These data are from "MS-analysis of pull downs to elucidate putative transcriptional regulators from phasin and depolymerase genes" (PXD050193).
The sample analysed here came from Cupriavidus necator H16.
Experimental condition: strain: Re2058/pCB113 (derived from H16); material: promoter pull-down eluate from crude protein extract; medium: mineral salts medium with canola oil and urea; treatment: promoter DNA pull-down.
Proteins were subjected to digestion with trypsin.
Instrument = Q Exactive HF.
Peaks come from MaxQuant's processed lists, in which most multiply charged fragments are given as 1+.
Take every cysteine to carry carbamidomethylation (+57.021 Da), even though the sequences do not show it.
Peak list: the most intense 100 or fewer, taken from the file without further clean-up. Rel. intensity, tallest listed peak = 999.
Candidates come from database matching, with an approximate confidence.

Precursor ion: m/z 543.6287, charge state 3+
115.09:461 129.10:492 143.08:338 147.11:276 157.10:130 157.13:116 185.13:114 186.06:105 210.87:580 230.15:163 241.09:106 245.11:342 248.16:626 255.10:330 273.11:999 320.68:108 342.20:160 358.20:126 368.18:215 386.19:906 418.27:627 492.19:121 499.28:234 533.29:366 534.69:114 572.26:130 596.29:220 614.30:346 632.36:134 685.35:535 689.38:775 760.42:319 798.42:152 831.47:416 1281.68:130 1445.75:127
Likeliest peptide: [+42.0106]-TELIDAIAAGVDGLTK - probable
Calculated monoisotopic mass: 1627.8669 Da; Source protein: DNA-binding protein HU family (hupB2, Q0K5I0); Location: 4-19; Organism: Cupriavidus necator; Observed mass: 1627.864 Da; Residues the ladder does not order: T1-E2, G13-L14
Peaks accounted for:
internal AA-CO 115.09
y1-H2O 129.10
internal AA 143.08
y1 147.11
internal GV 157.10
internal AI-CO 157.13
internal AI 185.13
y2-H2O 230.15
a2 245.11
y2 248.16
b2-H2O 255.10
b2 273.11
internal LID 342.20
a3 358.20
b3-H2O 368.18
b3 386.19
y4 418.27
b4 499.28
y5 533.29
b5-H2O 596.29
b5 614.30
y6 632.36
b6 685.35
y7 689.38
y8 760.42
b7 798.42
y9 831.47